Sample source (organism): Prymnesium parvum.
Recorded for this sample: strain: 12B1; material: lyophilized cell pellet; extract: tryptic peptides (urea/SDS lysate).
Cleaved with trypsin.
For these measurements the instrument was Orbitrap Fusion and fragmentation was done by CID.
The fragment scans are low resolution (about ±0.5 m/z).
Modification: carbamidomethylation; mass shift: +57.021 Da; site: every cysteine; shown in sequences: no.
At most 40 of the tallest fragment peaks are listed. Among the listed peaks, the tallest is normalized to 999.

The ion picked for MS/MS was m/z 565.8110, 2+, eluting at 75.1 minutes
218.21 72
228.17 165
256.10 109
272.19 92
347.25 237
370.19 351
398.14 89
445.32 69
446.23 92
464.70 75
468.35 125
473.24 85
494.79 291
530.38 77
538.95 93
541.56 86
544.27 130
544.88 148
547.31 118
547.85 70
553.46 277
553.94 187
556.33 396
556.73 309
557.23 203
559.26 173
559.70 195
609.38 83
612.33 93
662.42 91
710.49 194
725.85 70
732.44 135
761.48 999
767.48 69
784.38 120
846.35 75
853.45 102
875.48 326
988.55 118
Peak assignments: y7 at 761.48 | prec-18^2+ at 556.33 | b4 at 370.19 | y8 at 875.48 | y9^2+ at 494.79 | y3 at 347.25 | a3 at 228.17 | b8 at 784.38 | y9 at 988.55 | b3 at 256.10 | y4 at 446.23 | y10^2+ at 530.38 | y2 at 218.21 | b8-17 at 767.48
Possible identities: {"AALNPFAVEAK": "firm"}
Mods: none; Chemical formula: C52H83N13O15; Monoisotopic mass: 1129.6132 Da; Error: -5.0 ppm; Explained intensity: 50%; Backbone bonds with an ion: 7 of 10; Protein's organism: Prymnesium parvum; Precursor neutral mass: 1129.607 Da; Cleavage: one end was not made by the enzyme; Residues the ladder does not order: P5-A7, A10-K11